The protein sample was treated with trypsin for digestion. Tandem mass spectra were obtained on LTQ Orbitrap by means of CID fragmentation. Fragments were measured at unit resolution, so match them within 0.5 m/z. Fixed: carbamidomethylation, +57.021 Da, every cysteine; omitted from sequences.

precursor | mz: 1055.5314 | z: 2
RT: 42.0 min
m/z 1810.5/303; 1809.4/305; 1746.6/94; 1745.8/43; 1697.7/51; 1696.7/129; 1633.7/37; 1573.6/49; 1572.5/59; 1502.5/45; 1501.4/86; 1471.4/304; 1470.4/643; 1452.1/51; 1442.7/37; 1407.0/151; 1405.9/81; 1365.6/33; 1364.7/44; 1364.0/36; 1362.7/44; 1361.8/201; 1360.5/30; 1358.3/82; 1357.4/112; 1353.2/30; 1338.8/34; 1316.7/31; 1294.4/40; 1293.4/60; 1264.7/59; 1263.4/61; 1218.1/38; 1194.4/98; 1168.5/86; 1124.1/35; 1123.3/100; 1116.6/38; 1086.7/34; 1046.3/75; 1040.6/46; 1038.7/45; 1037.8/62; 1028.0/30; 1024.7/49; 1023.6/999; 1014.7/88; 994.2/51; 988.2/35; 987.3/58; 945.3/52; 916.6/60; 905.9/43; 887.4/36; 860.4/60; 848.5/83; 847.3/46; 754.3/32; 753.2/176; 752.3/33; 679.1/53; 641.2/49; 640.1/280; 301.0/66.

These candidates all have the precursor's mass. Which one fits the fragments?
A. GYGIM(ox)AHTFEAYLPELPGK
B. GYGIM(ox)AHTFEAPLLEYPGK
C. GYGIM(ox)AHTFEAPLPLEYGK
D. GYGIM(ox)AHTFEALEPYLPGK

Chosen: A (GYGIM(ox)AHTFEAYLPELPGK).

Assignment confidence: 0.99
Fragment assignments: 301.0 -> y3; 640.1 -> y6; 753.2 -> y7; 987.3 -> y9; 1116.6 -> y10; 1263.4 -> y11; 1501.4 -> y13; 1572.5 -> y14; 860.4 -> y15²⁺; 945.3 -> y17²⁺; 847.3 -> b8; 994.2 -> b9; 1123.3 -> b10; 1194.4 -> b11; 1357.4 -> b12; 1470.4 -> b13; 1696.7 -> b15; 1809.4 -> b16; 1046.3 -> prec-H2O²⁺; 641.2 -> y6 iso1; 754.3 -> y7 iso1; 988.2 -> y9 iso1; 1124.1 -> b10 iso1; 1358.3 -> b12 iso1; 1471.4 -> b13 iso1; 1502.5 -> y13 iso1; 1573.6 -> y14 iso1; 1697.7 -> b15 iso1; 1810.5 -> b16 iso1